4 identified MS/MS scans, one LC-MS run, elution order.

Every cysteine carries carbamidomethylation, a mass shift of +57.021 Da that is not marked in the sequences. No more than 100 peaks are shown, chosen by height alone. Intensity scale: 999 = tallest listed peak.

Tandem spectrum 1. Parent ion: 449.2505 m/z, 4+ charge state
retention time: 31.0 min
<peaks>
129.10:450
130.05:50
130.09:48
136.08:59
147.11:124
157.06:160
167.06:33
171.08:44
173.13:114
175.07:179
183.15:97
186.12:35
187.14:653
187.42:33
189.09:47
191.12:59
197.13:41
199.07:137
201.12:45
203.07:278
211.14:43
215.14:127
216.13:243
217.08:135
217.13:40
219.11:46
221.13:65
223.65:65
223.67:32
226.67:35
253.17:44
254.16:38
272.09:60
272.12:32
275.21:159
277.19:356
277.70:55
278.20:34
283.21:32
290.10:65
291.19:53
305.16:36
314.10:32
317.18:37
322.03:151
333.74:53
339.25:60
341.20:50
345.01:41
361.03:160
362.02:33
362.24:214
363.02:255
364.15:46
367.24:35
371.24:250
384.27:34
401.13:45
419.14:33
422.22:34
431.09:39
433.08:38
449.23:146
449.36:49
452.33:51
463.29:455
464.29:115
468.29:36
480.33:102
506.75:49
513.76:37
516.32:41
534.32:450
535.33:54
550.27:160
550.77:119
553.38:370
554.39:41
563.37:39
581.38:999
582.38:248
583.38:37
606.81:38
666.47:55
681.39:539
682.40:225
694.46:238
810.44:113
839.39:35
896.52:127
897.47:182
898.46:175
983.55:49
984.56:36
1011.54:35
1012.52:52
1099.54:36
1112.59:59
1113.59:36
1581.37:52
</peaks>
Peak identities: y1-H2O at 129.10, y1-NH3 at 130.09, y1 at 147.11, int(TS-H2O) at 171.08, int(LS-CO) at 173.13, int(SD-CO) at 175.07, int(PL-CO) at 183.15, b3 2+ at 186.12, a2 at 187.14, int(TS) at 189.09, int(FA-CO) at 191.12, b2-H2O at 197.13, int(SE-H2O) at 199.07, int(LS) at 201.12, int(SD) at 203.07, int(PL) at 211.14, b2 at 215.14, int(SK) at 216.13, int(SE) at 217.08, int(SK) isotope at 217.13, int(FA) at 219.11, int(RP) at 254.16, int(SDS-H2O) at 272.09, y2 at 275.21, int(SDS) at 290.10, b5 2+ at 291.19, int(TSK) at 317.18, y6 2+ at 341.20, y3 at 362.24, int(SEF) at 364.15, int(LRP) at 367.24, b3 at 371.24, int(SDSE) at 419.14, y4 at 463.29, y4 isotope at 464.29, b4 at 468.29, int(LRPL) at 480.33, y9 2+ at 506.75, y5-H2O at 516.32, y5 at 534.32, y5 isotope at 535.33, y10 2+ at 550.27, y10 2+ isotope at 550.77, a5 at 553.38, a5 isotope at 554.39, b5-H2O at 563.37, b5 at 581.38, b5 isotope at 582.38, b5 2nd isotope at 583.38, y11 2+ at 606.81, a6 at 666.47, y6 at 681.39, y6 isotope at 682.40, b6 at 694.46, y7 at 810.44, b8 at 896.52, y8 at 897.47, b9 at 983.55, b9 isotope at 984.56, b10 at 1112.59, b10 isotope at 1113.59
Peptide call: TLRPLLSDSEFATSKK selected as M+1, near certain, 99%
Backbone bonds with an ion: 14 of 15; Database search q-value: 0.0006

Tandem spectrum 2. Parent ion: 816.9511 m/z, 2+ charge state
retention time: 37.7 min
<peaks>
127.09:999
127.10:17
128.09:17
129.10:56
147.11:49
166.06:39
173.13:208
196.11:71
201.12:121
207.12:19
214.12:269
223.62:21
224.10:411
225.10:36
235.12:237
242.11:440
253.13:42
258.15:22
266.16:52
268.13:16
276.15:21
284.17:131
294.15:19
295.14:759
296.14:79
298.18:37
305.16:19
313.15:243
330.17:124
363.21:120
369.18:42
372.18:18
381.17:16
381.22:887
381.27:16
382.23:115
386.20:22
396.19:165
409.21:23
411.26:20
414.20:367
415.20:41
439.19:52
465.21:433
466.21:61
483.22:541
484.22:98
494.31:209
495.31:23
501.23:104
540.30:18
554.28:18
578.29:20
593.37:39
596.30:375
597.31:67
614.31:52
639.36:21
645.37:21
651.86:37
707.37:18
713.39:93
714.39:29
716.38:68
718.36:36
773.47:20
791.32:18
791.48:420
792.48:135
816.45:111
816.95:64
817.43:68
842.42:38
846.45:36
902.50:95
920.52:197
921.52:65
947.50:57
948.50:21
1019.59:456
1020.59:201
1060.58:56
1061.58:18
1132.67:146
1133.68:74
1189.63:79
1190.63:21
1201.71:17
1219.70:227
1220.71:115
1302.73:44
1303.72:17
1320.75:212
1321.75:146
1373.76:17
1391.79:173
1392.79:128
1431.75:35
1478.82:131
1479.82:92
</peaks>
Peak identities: y1-H2O at 129.10, y1 at 147.11, a2 at 173.13, b2 at 201.12, y2-H2O at 258.15, y2 at 276.15, b3 at 330.17, b5-H2O at 554.28, y11 2+ at 651.86, y12-H2O 2+ at 707.37, y12 2+ at 716.38, y6 at 718.36, y7 at 846.45, y8 at 947.50, y8 isotope at 948.50, y9 at 1060.58, y9 isotope at 1061.58, y10 at 1189.63, y10 isotope at 1190.63, y11 at 1302.73, y12 at 1431.75
Peptide call: TVEIEITKAELEEK selected as M+1, very likely, 90%
Backbone bonds with an ion: 9 of 13; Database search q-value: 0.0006; Protein match: Septin-type G domain-containing protein (BJF96_g1481, A0A2J8FKX2); Protein's organism: Verticillium dahliae

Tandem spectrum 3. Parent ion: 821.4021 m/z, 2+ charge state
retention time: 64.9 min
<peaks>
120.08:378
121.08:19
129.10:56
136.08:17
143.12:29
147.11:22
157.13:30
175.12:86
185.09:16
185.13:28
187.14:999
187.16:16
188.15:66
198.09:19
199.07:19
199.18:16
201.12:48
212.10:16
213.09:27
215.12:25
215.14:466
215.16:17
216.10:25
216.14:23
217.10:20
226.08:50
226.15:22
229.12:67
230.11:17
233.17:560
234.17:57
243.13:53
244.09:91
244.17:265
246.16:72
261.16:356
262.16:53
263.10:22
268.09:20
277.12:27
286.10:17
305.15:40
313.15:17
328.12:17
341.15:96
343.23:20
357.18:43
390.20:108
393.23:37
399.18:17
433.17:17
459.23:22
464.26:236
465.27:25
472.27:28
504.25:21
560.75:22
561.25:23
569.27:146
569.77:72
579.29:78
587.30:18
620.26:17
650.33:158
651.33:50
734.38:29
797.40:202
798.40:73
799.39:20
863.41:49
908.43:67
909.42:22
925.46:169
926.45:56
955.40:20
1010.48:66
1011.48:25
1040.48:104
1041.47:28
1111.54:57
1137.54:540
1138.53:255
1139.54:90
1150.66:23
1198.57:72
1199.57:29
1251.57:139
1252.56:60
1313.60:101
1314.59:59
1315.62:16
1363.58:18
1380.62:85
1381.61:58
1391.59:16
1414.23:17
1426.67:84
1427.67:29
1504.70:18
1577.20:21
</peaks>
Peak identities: imm. F at 120.08, imm. F isotope at 121.08, y1-H2O at 129.10, y1 at 147.11, a2 at 187.14, a2 isotope at 188.15, b2 at 215.14, b2 isotope at 216.14, y2-H2O at 226.15, y2 at 244.17, y3 at 343.23, y4 at 472.27, y5 at 587.30, y6 at 734.38, y7 at 863.41, y8 at 1010.48, y9 at 1111.54, y10 at 1198.57, y10 isotope at 1199.57, y11 at 1313.60, y12 at 1426.67, y12 isotope at 1427.67
Peptide call: TIIDSTFEFDEVPK selected as M+1, near certain, 99%
Backbone bonds with an ion: 12 of 13; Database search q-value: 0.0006; Protein match: Enoyl reductase (ER) domain-containing protein (BJF96_g7692, A0A2J8BW76); Protein's organism: Verticillium dahliae

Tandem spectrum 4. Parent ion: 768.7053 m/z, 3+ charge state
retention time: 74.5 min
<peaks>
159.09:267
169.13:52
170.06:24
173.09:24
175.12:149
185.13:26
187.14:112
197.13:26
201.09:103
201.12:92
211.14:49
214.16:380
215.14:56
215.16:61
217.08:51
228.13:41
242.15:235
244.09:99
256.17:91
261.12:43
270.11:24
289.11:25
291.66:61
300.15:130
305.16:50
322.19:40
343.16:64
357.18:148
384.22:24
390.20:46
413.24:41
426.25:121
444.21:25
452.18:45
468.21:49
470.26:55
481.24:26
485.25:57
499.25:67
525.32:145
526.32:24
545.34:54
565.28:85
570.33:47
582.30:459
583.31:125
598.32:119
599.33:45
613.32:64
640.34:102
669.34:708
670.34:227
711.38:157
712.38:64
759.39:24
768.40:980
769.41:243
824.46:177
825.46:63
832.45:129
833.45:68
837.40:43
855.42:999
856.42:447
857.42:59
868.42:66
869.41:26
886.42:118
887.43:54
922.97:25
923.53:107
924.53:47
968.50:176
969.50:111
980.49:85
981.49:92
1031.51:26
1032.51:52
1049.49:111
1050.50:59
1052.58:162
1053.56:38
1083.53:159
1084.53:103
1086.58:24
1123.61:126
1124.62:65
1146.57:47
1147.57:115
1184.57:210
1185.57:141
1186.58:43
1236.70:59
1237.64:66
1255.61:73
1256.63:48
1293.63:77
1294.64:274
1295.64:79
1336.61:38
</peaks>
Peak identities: imm. W at 159.09, int(AT) at 173.09, y1 at 175.12, int(AL) at 185.13, int(LQ-CO) at 214.16, int(LQ-CO) isotope at 215.16, int(TD) at 217.08, int(LQ) at 242.15, int(QD) at 244.09, b3 at 256.17, int(PY) at 261.12, int(SSN) at 289.11, y4 2+ at 291.66, y2-NH3 at 305.16, y2 at 322.19, int(QDV) at 343.16, int(LQD) at 357.18, b4 at 384.22, int(SSNY) at 452.18, b5-H2O at 481.24, y3 at 485.25, b5 at 499.25, y4-NH3 at 565.28, a6 at 570.33, y4 at 582.30, y4 isotope at 583.31, b6 at 598.32, b6 isotope at 599.33, y5 at 669.34, y5 isotope at 670.34, y6-H2O at 837.40, y6 at 855.42, y6 isotope at 856.42, y6 2nd isotope at 857.42, b9-H2O at 868.42, b9-NH3 at 869.41, b9 at 886.42, b9 isotope at 887.43, y7 at 968.50, y7 isotope at 969.50, b10 at 1049.49, b10 isotope at 1050.50, y8 at 1083.53, y8 isotope at 1084.53, y9 at 1184.57, y9 isotope at 1185.57, y9 2nd isotope at 1186.58, y10 at 1255.61, b13 at 1336.61
Peptide call: AALQDVSSNYATDIWSPYFR, near certain, 99%
Error: +3.6 ppm; Backbone bonds with an ion: 15 of 19; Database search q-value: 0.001; Protein match: Alanine--tRNA ligase (ALA1, A0A2J8DPF8); Protein's organism: Verticillium dahliae

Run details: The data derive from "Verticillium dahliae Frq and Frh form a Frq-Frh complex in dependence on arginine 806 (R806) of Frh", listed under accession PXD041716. Organism(s): Verticillium dahliae JR2. Recorded for this sample: strain: JR2; material: mycelium; medium: simulated xylem medium (liquid); time: 2 days. Digestion: trypsin. Data were collected with HCD fragmentation on Q Exactive HF.